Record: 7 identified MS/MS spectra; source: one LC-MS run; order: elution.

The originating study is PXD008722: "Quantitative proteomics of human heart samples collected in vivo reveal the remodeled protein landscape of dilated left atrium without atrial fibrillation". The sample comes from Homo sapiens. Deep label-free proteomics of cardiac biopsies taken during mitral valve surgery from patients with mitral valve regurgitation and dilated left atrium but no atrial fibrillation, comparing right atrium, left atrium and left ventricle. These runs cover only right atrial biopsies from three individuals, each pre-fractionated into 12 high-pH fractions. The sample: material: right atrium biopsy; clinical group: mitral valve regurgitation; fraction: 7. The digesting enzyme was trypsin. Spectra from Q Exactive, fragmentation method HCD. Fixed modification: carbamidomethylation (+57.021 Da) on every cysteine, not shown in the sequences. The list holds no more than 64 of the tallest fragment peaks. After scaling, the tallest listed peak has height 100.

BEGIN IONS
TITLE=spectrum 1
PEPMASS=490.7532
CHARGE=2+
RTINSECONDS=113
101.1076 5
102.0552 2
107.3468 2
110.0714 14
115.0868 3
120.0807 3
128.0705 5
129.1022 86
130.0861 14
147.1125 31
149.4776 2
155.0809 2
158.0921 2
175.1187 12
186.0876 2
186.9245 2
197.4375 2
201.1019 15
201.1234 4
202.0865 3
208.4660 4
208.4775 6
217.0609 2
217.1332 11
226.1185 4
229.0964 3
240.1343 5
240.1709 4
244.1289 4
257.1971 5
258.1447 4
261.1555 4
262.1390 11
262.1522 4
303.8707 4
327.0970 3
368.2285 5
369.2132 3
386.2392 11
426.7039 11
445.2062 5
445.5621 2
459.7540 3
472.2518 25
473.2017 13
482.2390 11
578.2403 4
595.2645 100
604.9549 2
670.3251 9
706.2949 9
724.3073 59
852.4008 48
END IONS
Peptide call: KKEPYCR 0.98
Calculated monoisotopic mass: 979.4909 Da
Precursor error: +0.9 ppm
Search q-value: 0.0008
Fragment matches:
| m/z | ion |
|---|---|
| 175.1187 | y1+ |
| 595.2645 | y4+ |
| 724.3073 | y5+ |
| 852.4008 | y6+ |
| 426.7039 | y6++ |
| 257.1971 | b2+ |
| 386.2392 | b3+ |
| 158.0921 | y1-NH3+ |
| 578.2403 | y4-NH3+ |
| 706.2949 | y5-H2O+ |
| 240.1709 | b2-NH3+ |
| 368.2285 | b3-H2O+ |
| 369.2132 | b3-NH3+ |
| 101.1076 | a1+ |
| 482.2390 | precursor-NH3++ |
| 240.1343 | KE-H2O internal |
| 258.1447 | KE internal |
| 102.0552 | E immonium |

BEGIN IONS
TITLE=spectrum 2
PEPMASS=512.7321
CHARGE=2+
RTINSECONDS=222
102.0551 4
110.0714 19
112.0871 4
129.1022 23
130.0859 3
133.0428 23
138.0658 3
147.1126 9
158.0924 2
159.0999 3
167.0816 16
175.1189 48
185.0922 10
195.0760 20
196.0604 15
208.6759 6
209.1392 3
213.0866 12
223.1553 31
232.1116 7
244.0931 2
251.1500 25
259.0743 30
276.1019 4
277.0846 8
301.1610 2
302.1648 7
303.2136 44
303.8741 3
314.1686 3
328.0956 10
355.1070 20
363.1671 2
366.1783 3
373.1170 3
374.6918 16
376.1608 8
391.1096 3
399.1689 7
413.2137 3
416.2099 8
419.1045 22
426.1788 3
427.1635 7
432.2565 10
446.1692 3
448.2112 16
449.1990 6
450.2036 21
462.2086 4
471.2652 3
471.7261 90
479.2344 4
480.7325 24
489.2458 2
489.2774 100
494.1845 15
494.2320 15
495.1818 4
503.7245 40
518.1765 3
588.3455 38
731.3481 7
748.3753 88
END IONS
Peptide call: EM[Oxidation]CVGEKR 0.99
Calculated monoisotopic mass: 1023.4478 Da
Precursor error: +1.8 ppm
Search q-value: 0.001
Fragment matches:
| m/z | ion |
|---|---|
| 175.1189 | y1+ |
| 303.2136 | y2+ |
| 432.2565 | y3+ |
| 489.2774 | y4+ |
| 588.3455 | y5+ |
| 748.3753 | y6+ |
| 374.6918 | y6++ |
| 448.2112 | y7++ |
| 277.0846 | b2+ |
| 158.0924 | y1-NH3+ |
| 471.2652 | y4-H2O+ |
| 731.3481 | y6-NH3+ |
| 366.1783 | y6-NH3++ |
| 416.2099 | y7-CH4SO++ |
| 213.0866 | b2-CH4SO+ |
| 259.0743 | b2-H2O+ |
| 373.1170 | b3-CH4SO+ |
| 419.1045 | b3-H2O+ |
| 518.1765 | b4-H2O+ |
| 102.0551 | a1+ |
| 480.7325 | precursor-CH4SO++ |
| 503.7245 | precursor-H2O++ |
| 446.1692 | CVGE internal |
| 112.0871 | R-NH3 immonium |
| 133.0428 | C(cam) immonium |

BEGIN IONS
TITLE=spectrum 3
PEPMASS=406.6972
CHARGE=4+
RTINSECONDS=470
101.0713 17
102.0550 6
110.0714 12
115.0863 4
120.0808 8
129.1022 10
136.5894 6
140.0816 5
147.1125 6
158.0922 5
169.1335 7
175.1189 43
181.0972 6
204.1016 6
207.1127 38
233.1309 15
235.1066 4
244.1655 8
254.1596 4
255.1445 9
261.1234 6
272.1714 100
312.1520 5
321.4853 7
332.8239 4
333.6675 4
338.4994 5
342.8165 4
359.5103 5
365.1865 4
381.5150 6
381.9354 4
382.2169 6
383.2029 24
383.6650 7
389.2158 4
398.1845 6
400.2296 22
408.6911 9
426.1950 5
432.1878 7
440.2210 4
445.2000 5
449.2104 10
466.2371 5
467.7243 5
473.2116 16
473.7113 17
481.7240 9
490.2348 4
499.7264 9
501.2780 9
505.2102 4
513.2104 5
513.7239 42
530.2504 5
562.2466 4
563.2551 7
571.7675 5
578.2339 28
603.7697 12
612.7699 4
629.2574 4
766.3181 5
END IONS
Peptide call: M[Oxidation]LHDNRNEPTQPR 0.99
Calculated monoisotopic mass: 1622.7583 Da
Precursor error: +0.8 ppm
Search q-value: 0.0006
Fragment matches:
| m/z | ion |
|---|---|
| 175.1189 | y1+ |
| 272.1714 | y2+ |
| 136.5894 | y2++ |
| 400.2296 | y3+ |
| 501.2780 | y4+ |
| 261.1234 | b2+ |
| 398.1845 | b3+ |
| 513.2104 | b4+ |
| 513.7239 | b8++ |
| 342.8165 | b8+++ |
| 562.2466 | b9++ |
| 612.7699 | b10++ |
| 158.0922 | y1-NH3+ |
| 254.1596 | y2-H2O+ |
| 255.1445 | y2-NH3+ |
| 382.2169 | y3-H2O+ |
| 383.2029 | y3-NH3+ |
| 449.2104 | b4-CH4SO+ |
| 563.2551 | b5-CH4SO+ |
| 383.6650 | b6-NH3++ |
| 505.2102 | b8-NH3++ |
| 603.7697 | b10-H2O++ |
| 233.1309 | a2+ |
| 101.0713 | Q immonium |
| 102.0550 | E immonium |
| 110.0714 | H immonium |

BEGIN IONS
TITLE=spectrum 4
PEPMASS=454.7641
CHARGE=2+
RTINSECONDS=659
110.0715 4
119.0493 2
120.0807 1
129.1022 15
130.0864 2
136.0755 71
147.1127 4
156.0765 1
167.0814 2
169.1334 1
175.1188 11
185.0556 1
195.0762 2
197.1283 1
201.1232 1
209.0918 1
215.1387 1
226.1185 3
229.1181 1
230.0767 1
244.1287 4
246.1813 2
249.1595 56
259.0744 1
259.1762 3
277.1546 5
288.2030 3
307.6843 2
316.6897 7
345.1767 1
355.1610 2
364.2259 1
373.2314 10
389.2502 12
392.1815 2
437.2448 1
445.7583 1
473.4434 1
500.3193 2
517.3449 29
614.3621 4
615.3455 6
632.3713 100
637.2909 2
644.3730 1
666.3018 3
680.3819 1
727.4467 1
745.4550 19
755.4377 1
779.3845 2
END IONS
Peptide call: YIDKTIR 0.99
Calculated monoisotopic mass: 907.5127 Da
Precursor error: +1.0 ppm
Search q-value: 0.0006
Fragment matches:
| m/z | ion |
|---|---|
| 175.1188 | y1+ |
| 288.2030 | y2+ |
| 389.2502 | y3+ |
| 517.3449 | y4+ |
| 259.1762 | y4++ |
| 632.3713 | y5+ |
| 316.6897 | y5++ |
| 745.4550 | y6+ |
| 373.2314 | y6++ |
| 277.1546 | b2+ |
| 392.1815 | b3+ |
| 500.3193 | y4-NH3+ |
| 614.3621 | y5-H2O+ |
| 615.3455 | y5-NH3+ |
| 307.6843 | y5-H2O++ |
| 727.4467 | y6-H2O+ |
| 364.2259 | y6-H2O++ |
| 249.1595 | a2+ |
| 445.7583 | precursor-H2O++ |
| 197.1283 | TI-H2O internal |
| 201.1232 | ID-CO internal |
| 215.1387 | TI internal |
| 229.1181 | ID internal |
| 244.1287 | DK internal |
| 345.1767 | DKT internal |
| 136.0755 | Y immonium |

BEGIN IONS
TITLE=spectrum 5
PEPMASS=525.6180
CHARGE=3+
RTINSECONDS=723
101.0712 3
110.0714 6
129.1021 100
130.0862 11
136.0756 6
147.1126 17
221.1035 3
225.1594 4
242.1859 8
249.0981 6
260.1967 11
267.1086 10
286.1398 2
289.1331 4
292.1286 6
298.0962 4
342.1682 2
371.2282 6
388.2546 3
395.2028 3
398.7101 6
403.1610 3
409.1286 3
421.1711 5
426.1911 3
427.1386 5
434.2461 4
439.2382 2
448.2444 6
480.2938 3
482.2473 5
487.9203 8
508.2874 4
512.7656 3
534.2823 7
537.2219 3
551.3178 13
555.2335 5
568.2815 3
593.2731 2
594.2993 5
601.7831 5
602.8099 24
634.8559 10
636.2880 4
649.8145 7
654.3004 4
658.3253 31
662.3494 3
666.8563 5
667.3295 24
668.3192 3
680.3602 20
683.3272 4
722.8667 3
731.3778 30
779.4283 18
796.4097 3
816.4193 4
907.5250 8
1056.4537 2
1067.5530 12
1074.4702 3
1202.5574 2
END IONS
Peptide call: LKEHCKVEYQIK 0.99
Calculated monoisotopic mass: 1573.8286 Da
Precursor error: +2.2 ppm
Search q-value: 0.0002
Fragment matches:
| m/z | ion |
|---|---|
| 147.1126 | y1+ |
| 260.1967 | y2+ |
| 388.2546 | y3+ |
| 551.3178 | y4+ |
| 680.3602 | y5+ |
| 779.4283 | y6+ |
| 907.5250 | y7+ |
| 1067.5530 | y8+ |
| 534.2823 | y8++ |
| 602.8099 | y9++ |
| 667.3295 | y10++ |
| 731.3778 | y11++ |
| 487.9203 | y11+++ |
| 242.1859 | b2+ |
| 371.2282 | b3+ |
| 508.2874 | b4+ |
| 668.3192 | b5+ |
| 796.4097 | b6+ |
| 398.7101 | b6++ |
| 448.2444 | b7++ |
| 512.7656 | b8++ |
| 594.2993 | b9++ |
| 658.3253 | b10++ |
| 129.1021 | y1-H2O+ |
| 130.0862 | y1-NH3+ |
| 662.3494 | y5-H2O+ |
| 722.8667 | y11-NH3++ |
| 225.1594 | b2-NH3+ |
| 439.2382 | b7-H2O++ |
| 649.8145 | b10-NH3++ |
| 480.2938 | a4+ |
| 249.0981 | EH-H2O internal |
| 267.1086 | EH internal |
| 289.1331 | CK internal |
| 292.1286 | YQ internal |
| 298.0962 | HC internal |
| 395.2028 | KEH internal |
| 403.1610 | EYQ-H2O internal |
| 409.1286 | EHC-H2O internal |
| 421.1711 | EYQ internal |
| 426.1911 | HCK internal |
| 427.1386 | EHC internal |
| 555.2335 | KEHC internal |
| 101.0712 | Q immonium |
| 110.0714 | H immonium |
| 136.0756 | Y immonium |

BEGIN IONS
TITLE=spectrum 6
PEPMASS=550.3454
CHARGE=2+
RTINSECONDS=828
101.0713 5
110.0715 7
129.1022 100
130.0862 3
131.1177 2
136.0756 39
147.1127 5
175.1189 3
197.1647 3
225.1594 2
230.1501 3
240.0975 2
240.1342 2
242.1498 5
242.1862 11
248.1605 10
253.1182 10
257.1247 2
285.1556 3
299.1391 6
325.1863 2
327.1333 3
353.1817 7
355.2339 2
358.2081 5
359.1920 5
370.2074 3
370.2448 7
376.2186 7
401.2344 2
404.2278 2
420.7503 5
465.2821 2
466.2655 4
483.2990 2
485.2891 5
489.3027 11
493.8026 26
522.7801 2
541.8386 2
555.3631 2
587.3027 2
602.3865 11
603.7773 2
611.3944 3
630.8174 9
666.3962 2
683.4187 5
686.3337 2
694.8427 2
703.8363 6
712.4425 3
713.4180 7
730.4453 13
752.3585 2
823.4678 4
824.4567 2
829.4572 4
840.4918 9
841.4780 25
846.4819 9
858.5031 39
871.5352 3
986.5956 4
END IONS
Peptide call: IKQQLLQTK 0.99
Calculated monoisotopic mass: 1098.6761 Da
Precursor error: +0.1 ppm
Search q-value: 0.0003
Fragment matches:
| m/z | ion |
|---|---|
| 147.1127 | y1+ |
| 248.1605 | y2+ |
| 376.2186 | y3+ |
| 489.3027 | y4+ |
| 602.3865 | y5+ |
| 730.4453 | y6+ |
| 858.5031 | y7+ |
| 986.5956 | y8+ |
| 493.8026 | y8++ |
| 242.1862 | b2+ |
| 370.2448 | b3+ |
| 129.1022 | y1-H2O+ |
| 130.0862 | y1-NH3+ |
| 230.1501 | y2-H2O+ |
| 358.2081 | y3-H2O+ |
| 359.1920 | y3-NH3+ |
| 713.4180 | y6-NH3+ |
| 840.4918 | y7-H2O+ |
| 841.4780 | y7-NH3+ |
| 420.7503 | y7-H2O++ |
| 485.2891 | y8-NH3++ |
| 225.1594 | b2-NH3+ |
| 242.1498 | QL internal |
| 257.1247 | QQ internal |
| 355.2339 | QLL internal |
| 370.2074 | QQL internal |
| 101.0713 | Q immonium |

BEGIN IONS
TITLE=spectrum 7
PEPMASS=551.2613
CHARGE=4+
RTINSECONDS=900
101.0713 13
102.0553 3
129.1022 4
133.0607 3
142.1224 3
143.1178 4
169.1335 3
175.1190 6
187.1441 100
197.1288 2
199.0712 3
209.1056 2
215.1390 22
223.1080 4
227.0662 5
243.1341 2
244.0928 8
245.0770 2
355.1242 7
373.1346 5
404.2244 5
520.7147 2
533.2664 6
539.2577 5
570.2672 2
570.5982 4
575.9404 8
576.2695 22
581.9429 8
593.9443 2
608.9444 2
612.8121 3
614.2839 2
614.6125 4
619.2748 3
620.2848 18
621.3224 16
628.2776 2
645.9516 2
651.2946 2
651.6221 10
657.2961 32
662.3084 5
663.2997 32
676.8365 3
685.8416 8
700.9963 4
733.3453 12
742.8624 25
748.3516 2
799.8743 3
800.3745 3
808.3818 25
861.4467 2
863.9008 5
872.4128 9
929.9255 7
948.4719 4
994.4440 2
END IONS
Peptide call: TLEDQMNEHRSKAEETQR 0.99
Calculated monoisotopic mass: 2201.0131 Da
Precursor error: +1.4 ppm
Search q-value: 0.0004
Fragment matches:
| m/z | ion |
|---|---|
| 175.1190 | y1+ |
| 404.2244 | y3+ |
| 533.2664 | y4+ |
| 662.3084 | y5+ |
| 733.3453 | y6+ |
| 861.4467 | y7+ |
| 948.4719 | y8+ |
| 621.3224 | y10++ |
| 685.8416 | y11++ |
| 742.8624 | y12++ |
| 808.3818 | y13++ |
| 539.2577 | y13+++ |
| 872.4128 | y14++ |
| 581.9429 | y14+++ |
| 929.9255 | y15++ |
| 620.2848 | y15+++ |
| 994.4440 | y16++ |
| 663.2997 | y16+++ |
| 700.9963 | y17+++ |
| 215.1390 | b2+ |
| 612.8121 | y10-NH3++ |
| 676.8365 | y11-H2O++ |
| 799.8743 | y13-NH3++ |
| 863.9008 | y14-NH3++ |
| 197.1288 | b2-H2O+ |
| 187.1441 | a2+ |
| 227.0662 | ED-H2O internal |
| 243.1341 | LE internal |
| 244.0928 | DQ internal |
| 245.0770 | ED internal |
| 355.1242 | EDQ-H2O internal |
| 373.1346 | EDQ internal |
| 101.0713 | Q immonium |
| 102.0553 | E immonium |
| 800.3745 | y13-NH3++ isotope |